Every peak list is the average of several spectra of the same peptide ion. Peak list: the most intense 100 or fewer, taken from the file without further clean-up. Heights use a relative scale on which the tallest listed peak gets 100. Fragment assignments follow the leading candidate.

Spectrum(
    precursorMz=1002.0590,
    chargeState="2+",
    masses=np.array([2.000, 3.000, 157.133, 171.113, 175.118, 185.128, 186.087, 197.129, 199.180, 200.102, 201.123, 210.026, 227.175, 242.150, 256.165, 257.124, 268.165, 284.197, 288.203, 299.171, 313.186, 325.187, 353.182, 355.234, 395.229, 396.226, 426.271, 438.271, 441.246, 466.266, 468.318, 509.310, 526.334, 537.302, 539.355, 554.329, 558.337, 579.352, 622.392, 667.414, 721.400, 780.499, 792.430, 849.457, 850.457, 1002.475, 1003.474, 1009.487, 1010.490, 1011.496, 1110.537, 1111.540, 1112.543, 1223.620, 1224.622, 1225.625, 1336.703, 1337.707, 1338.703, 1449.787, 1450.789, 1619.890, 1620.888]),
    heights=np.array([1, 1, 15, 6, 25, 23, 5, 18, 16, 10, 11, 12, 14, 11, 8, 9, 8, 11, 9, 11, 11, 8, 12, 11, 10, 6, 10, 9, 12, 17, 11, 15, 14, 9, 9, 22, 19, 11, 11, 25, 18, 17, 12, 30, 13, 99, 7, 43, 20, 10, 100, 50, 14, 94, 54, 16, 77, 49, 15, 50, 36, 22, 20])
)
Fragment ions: 1110.537 (y10), 1223.620 (y11), 1336.703 (y12), 1224.622 (y11 13C), 1449.787 (y13), 1111.540 (y10 13C), 1337.707 (y12 13C), 1009.487 (y9), 1450.789 (y13 13C), 849.457 (y8), 667.414 (b7), 175.118 (y1), 185.128 (b2), 1619.890 (y15), 554.329 (b6), 1620.888 (y15 13C), 1010.490 (y9 13C), 558.337 (y5), 721.400 (y6), 780.499 (b8), 199.180 (int(LL-CO)), 1225.625 (y11 13C2), 1338.703 (y12 13C2), 157.133 (a2), 227.175 (int(LL)), 526.334 (a6), 1112.543 (y10 13C2), 850.457 (y8 13C), 441.246 (b5), 792.430 (y7), 299.171 (int(QGL)), 284.197 (int(GLL)), 313.186 (int(LAQ)), 200.102 (int(AQ)), 1011.496 (y9 13C2), 537.302 (b6-NH3), 257.124 (int(AQG)), 288.203 (y2), 256.165 (b3), 171.113 (int(GL)), 186.087 (int(QG))
Best match: ALAQGLLLLTC(cam)GAYGNVIR
Match confidence: firm, 99%
Formula: C89H151N25O25S | Intensity explained: 77% | Bond coverage: 15 of 18 | From protein: 4-aminobutyrate aminotransferase PuuE (puuE, P50457) | Position in protein: 378-396 | Species: Escherichia coli | Order not shown by the fragments: A1-L2, G15-V17

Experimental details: Organism of origin: Escherichia coli. Tandem mass spectra were obtained by HCD.